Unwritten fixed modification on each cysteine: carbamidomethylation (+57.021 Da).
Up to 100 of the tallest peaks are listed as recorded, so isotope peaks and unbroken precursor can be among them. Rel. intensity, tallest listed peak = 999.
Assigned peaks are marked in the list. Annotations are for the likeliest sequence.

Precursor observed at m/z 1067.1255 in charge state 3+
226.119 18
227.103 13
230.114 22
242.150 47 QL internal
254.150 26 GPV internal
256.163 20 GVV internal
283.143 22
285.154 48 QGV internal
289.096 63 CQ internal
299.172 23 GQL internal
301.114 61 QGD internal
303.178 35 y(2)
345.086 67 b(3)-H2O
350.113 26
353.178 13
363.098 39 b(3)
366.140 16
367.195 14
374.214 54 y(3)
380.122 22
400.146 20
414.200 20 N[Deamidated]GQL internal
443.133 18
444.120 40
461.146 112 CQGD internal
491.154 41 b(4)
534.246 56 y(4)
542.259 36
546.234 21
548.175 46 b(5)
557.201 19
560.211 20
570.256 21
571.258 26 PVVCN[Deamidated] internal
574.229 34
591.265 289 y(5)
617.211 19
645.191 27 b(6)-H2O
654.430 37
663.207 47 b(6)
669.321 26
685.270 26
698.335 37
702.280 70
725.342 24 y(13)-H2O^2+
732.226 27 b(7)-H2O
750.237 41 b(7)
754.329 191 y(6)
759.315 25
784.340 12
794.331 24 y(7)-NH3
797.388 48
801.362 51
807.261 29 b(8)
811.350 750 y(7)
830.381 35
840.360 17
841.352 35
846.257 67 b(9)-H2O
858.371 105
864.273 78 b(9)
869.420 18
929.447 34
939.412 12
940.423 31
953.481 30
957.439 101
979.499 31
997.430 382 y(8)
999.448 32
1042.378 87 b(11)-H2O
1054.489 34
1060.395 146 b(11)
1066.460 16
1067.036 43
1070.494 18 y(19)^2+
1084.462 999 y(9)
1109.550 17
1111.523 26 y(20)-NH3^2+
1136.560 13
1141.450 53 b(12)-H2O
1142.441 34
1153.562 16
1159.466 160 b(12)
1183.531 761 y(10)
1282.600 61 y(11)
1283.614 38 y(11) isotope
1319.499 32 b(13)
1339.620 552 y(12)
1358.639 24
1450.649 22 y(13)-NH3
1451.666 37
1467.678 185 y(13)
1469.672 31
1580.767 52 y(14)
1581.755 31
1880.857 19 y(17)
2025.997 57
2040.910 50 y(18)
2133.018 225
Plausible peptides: {"DSCQGDSGGPVVCN[Deamidated]GQLQGVVSWGYGCAQR": "very likely, 90%", "DSCQGDSGGPVVCNGQ[Deamidated]LQGVVSWGYGCAQR": "long shot, 10%"}
Localization is not certain.
Modifications: deamidation on N14
Calculated monoisotopic mass: 3198.3553 Da
Backbone bonds with an ion: 23 of 29
Source protein: trypsin (Prss3b, Q9CPN9)
Location: 195-224
Observed mass: 3198.355 Da
Order not shown by the fragments: D1-C3, P10-V11, N14-Q16, Q29-R30

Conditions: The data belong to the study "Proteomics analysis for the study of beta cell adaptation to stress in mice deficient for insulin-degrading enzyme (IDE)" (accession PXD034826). This one is from Mus musculus. Sample details: strain: NOD; material: pancreatic islets. Proteins were digested with trypsin. Data were collected on timsTOF. Peaks come from MaxQuant's processed lists, in which most multiply charged fragments are given as 1+.